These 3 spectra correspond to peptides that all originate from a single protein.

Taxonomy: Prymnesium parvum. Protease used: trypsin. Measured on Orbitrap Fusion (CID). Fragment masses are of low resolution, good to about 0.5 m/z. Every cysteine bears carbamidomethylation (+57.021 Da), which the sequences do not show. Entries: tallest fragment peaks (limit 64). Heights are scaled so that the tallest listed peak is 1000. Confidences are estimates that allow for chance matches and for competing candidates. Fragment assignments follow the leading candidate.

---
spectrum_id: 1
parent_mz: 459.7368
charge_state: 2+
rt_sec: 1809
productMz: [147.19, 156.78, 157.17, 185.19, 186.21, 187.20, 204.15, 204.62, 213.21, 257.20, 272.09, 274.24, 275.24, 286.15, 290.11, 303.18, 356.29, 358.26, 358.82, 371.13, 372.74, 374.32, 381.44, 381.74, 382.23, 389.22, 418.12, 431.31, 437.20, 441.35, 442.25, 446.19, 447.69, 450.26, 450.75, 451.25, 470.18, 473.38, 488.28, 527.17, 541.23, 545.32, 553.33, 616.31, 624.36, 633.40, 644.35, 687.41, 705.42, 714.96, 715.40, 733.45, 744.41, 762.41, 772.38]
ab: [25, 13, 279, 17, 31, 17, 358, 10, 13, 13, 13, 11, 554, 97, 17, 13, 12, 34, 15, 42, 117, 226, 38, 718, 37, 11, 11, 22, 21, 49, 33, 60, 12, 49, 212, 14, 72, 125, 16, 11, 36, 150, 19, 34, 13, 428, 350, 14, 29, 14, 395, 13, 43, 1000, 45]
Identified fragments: 147.19 is y1+; 157.17 is b2+; 186.21 is y2-H2O+; 204.15 is y2+; 275.24 is y3+; 286.15 is b3+; 372.74 is y7-H2O++; 374.32 is y4+; 381.74 is y7++; 431.31 is y8++; 446.19 is b4+; 450.75 is precursor-H2O++; 473.38 is y5+; 545.32 is b5+; 633.40 is y6+; 644.35 is b6+; 715.40 is b7+; 762.41 is y7+; 772.38 is b8+
Assignment: GVECVVAGK
Estimated confidence: near certain

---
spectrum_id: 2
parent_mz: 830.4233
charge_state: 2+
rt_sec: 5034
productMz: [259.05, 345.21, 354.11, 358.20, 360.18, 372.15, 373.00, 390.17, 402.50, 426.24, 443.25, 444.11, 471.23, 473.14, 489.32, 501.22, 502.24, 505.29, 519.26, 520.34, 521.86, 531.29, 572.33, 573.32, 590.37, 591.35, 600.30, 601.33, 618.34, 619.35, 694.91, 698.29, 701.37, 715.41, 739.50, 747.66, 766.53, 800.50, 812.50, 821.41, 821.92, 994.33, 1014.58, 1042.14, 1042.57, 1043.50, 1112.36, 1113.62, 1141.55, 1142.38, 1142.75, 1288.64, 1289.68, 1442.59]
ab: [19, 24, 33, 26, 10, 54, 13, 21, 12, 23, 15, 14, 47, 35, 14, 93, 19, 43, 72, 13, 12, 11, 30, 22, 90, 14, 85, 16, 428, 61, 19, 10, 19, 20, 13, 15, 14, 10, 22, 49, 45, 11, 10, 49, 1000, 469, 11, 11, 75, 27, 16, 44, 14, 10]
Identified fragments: 345.21 is y3+; 354.11 is b3-H2O+; 372.15 is b3+; 373.00 is b3+ M+1; 473.14 is y9++; 501.22 is b4-H2O+; 502.24 is b4-H2O+ M+1; 519.26 is b4+; 520.34 is b4+ M+1; 590.37 is a5+; 600.30 is b5-H2O+; 601.33 is b5-H2O+ M+1; 618.34 is b5+; 619.35 is b5+ M+1; 715.41 is b6+; 812.50 is b7+; 821.41 is precursor-H2O++; 1042.57 is y10+; 1043.50 is y10+ M+1; 1141.55 is y11+; 1142.38 is y11+ M+1; 1288.64 is y12+; 1289.68 is y12+ M+1
Assignment: EELFVPPTTSVDPTK
Estimated confidence: near certain

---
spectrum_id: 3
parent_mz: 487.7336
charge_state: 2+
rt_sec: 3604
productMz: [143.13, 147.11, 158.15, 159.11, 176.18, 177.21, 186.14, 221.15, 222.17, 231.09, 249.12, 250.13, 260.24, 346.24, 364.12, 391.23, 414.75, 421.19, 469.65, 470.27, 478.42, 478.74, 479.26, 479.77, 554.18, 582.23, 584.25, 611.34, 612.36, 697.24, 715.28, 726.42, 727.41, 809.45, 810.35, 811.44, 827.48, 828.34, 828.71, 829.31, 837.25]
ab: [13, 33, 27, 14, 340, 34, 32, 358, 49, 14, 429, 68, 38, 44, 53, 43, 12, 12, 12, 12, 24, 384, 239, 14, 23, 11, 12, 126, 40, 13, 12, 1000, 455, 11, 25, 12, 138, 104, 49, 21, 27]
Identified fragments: 147.11 is y1+; 221.15 is a2+; 231.09 is b2-H2O+; 249.12 is b2+; 260.24 is y2+; 346.24 is b3-H2O+; 364.12 is b3+; 391.23 is y3+; 421.19 is b4+; 478.74 is precursor-H2O++; 554.18 is y4+; 584.25 is b5+; 611.34 is y5+; 612.36 is y5+ M+1; 697.24 is b6-H2O+; 715.28 is b6+; 726.42 is y6+; 727.41 is y6+ M+1; 827.48 is y7+
Assignment: FTDGYMIK
Estimated confidence: near certain

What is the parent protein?
40S ribosomal protein S3 (AB1Y20_010291, A0AB34K8H5).

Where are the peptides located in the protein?
GVECVVAGK (133-141), FTDGYMIK (152-159), EELFVPPTTSVDPTK (215-229).

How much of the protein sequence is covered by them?
The peptides include 32 of the 232 residues of the protein (14%).